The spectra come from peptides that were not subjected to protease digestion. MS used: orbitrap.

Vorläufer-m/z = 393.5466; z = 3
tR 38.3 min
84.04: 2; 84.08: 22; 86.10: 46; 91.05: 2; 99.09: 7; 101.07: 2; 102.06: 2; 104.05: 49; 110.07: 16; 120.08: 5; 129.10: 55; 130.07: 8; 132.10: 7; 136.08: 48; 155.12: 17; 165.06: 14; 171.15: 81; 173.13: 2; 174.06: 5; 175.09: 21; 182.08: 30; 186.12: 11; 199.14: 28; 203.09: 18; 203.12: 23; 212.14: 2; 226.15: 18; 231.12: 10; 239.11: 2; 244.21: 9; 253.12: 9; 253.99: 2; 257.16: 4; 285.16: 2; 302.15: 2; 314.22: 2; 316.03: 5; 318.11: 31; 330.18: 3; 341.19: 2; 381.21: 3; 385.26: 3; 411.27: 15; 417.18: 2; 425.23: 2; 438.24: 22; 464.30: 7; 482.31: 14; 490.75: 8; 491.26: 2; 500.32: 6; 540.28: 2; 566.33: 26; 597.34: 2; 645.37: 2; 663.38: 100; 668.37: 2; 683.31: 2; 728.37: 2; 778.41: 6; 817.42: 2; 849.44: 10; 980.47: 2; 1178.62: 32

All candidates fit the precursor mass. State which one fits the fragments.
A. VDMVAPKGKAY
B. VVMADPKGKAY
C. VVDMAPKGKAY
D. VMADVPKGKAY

Final answer: B, VVMADPKGKAY. Match counts for b and y ions: 7 for A, 13 for B, 10 for C and 10 for D.

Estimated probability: 99%
Marked peaks:
- imm K-NH3, 84.08
- imm M, 104.05
- imm Y, 136.08
- a2, 171.15
- internal MA-CO, 175.09
- y1, 182.08
- internal KG, 186.12
- b2, 199.14
- internal MA, 203.09
- internal VM-CO, 203.12
- internal PK, 226.15
- internal VM, 231.12
- y2, 253.12
- internal GKA, 257.16
- internal VMA, 302.15
- internal KGK, 314.22
- internal MAD, 318.11
- b3, 330.18
- y3, 381.21
- internal KGKA, 385.26
- internal PKGK, 411.27
- internal VMAD, 417.18
- y8++, 425.23
- y4, 438.24
- internal PKGKA, 482.31
- y9++, 490.75
- y10++, 540.28
- y5, 566.33
- y6, 663.38
- y7, 778.41
- y8, 849.44
- precursor, 1178.62